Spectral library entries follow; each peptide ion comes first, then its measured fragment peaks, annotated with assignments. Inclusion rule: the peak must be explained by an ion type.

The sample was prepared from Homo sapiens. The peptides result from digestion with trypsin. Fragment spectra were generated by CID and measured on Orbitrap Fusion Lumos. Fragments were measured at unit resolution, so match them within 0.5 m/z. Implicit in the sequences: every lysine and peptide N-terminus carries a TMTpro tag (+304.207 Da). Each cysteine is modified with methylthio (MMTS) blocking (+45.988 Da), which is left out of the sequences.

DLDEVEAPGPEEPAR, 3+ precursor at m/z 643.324
343.29 / 5 <y3>; 426.93 / 82 <y8++>
438.91 / 37 <b5++>; 462.39 / 23 <y9++>
472.20 / 5 <y4>; 503.50 / 88 <b6++>
526.73 / 9 <y10++>; 538.94 / 100 <b7++>
755.32 / 6 <y7>; 777.31 / 13 <b4>
778.36 / 5 <b4 isotope>; 852.41 / 85 <y8>
853.39 / 59 <y8 isotope>; 876.38 / 8 <b5>
923.44 / 6 <y9>; 924.42 / 5 <y9 isotope>
1005.48 / 10 <b6>; 1006.52 / 8 <b6 isotope>
1076.48 / 35 <b7>; 1077.53 / 22 <b7 isotope>
Conf.: 99%

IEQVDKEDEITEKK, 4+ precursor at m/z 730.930
434.28 / 87 <y1-NH3>; 451.33 / 12 <y1>
547.24 / 14 <b2>; 557.59 / 11 <y4++>
613.99 / 15 <y5++>; 678.30 / 100 <y9+++>
716.53 / 22 <y10+++>; 783.54 / 38 <b8++>
889.45 / 42 <b5>; 890.48 / 11 <b5 isotope>
Conf.: 99%

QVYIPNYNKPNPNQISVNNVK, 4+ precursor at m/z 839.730
451.32 / 45 <y1>; 452.30 / 8 <y1 isotope>
550.39 / 13 <y2>; 647.40 / 7 <y3-NH3>
664.38 / 10 <y3>; 760.55 / 10 <y4-H2O>
778.47 / 19 <y4>; 779.51 / 7 <y4 isotope>
808.47 / 19 <b4>; 809.44 / 6 <b4 isotope>
814.67 / 19 <y12++>; 865.10 / 68 <b9++>
964.58 / 17 <y6>; 969.40 / 100 <y20-H2O+++ or b20+++>
1196.56 / 11 <b15++>; 1289.85 / 7 <b17++>
Conf.: 99%

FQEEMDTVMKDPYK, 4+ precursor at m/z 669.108
356.23 / 61 <y3++>; 413.79 / 18 <y4++>
451.26 / 25 <y1>; 593.35 / 39 <b7++>
614.41 / 15 <y2>; 630.01 / 36 <y5++>
633.67 / 98 <b8-H2O++>; 642.74 / 48 <b8++>
695.54 / 100 <y6++>; 708.39 / 30 <b9++>
711.40 / 73 <y3>; 712.37 / 17 <y3 isotope>
744.94 / 10 <y7++>; 826.42 / 47 <y4>
827.37 / 15 <y4 isotope>; 838.42 / 8 <b4>
924.66 / 30 <b10++>; 982.15 / 73 <b11++>
Conf.: 99%